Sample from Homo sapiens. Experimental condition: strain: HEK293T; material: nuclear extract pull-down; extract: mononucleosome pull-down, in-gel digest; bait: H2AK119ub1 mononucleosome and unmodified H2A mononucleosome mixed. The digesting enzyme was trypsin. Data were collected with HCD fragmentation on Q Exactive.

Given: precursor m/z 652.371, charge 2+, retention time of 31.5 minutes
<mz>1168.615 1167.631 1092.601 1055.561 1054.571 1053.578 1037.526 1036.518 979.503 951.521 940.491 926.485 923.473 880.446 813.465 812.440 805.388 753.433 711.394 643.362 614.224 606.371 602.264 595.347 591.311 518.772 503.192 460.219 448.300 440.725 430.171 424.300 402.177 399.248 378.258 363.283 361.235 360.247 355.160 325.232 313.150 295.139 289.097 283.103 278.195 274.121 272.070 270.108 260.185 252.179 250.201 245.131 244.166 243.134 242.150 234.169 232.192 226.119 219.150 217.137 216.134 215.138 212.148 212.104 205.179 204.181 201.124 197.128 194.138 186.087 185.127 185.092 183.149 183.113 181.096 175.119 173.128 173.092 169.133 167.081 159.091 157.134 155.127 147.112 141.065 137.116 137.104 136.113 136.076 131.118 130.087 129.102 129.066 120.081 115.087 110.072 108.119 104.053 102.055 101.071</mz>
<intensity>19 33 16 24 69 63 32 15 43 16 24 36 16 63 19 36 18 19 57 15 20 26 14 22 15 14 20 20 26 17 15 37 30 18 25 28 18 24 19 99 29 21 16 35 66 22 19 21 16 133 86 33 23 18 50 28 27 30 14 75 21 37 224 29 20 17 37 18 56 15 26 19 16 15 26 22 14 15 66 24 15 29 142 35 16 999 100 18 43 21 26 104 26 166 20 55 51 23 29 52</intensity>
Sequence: K[+8.0142]LQC[+57.0215]LNDVLGK[+8.0142]
Match probability: 99%
Theoretical neutral mass: 1302.7301 Da
Backbone bonds with an ion: 7 of 10
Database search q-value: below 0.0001
Source protein: ATPase family AAA domain-containing protein 5 (ATAD5, Q96QE3)
Taxon: Homo sapiens
Measured neutral mass: 1302.727 Da
Explained peaks: 137.116 y1-H2O, 212.148 y2, 155.127 y1, 325.232 y3, 250.201 b2, 880.446 b7, 194.138 y2-H2O, 101.071 imm Q, 979.503 b8, 424.300 y4, 926.485 y8, 1167.631 y10, 1037.526 y9-NH3, 402.177 internal LQC[+57.0215], 232.192 b2-H2O, 378.258 b3, 360.247 b3-H2O, 503.192 internal C[+57.0215]LND, 361.235 b3-NH3, 440.725 b7++, 1092.601 b9, 951.521 a8, 643.362 precursor-H2O++, 518.772 y9-H2O++